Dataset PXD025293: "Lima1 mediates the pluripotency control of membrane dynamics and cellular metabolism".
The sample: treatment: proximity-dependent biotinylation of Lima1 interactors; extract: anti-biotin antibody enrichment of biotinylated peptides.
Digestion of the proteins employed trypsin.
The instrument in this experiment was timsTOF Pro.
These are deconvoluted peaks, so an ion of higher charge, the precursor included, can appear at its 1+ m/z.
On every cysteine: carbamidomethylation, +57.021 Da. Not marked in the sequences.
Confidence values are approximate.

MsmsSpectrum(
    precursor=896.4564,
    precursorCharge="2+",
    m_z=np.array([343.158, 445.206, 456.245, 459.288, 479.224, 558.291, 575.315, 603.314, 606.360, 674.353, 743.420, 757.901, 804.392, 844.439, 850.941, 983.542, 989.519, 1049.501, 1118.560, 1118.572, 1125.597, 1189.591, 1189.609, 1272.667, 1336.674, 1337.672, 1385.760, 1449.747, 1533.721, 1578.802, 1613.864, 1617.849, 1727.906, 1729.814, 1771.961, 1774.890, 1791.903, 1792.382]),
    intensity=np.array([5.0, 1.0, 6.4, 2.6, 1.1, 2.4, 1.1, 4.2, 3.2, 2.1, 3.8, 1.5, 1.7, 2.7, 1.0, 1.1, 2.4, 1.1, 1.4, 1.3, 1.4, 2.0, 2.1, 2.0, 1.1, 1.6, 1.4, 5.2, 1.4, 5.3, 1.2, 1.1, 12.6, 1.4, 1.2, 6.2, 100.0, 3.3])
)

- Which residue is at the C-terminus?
  That is lysine (K).

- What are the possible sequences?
  1. NVELFAEM(+15.99)VHFQALK (confident)

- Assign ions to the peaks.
  343.16 b3; 456.25 b4; 459.29 y4; 575.32 a5; 603.31 b5; 606.36 y5; 674.35 b6; 743.42 y6; 989.52 y8; 1049.50 b9; 1118.57 y9; 1189.61 y10; 1272.67 y11-CH4SO; 1336.67 y11; 1337.67 y11+i; 1385.76 y12-CH4SO; 1449.75 y12; 1578.80 y13; 1613.86 y14-CH4SO; 1791.90 prec

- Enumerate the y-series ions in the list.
  y4, y5, y6, y8, y9, y10, y11, y12 and y13.

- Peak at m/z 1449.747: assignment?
  The peak at m/z 1449.747 is assigned to y12, which represents the last 12 residues (LFAEMVHFQALK), charge 1+.

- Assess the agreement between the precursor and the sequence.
  Referenced to the computed m/z of 896.4585, the error is -2.4 ppm.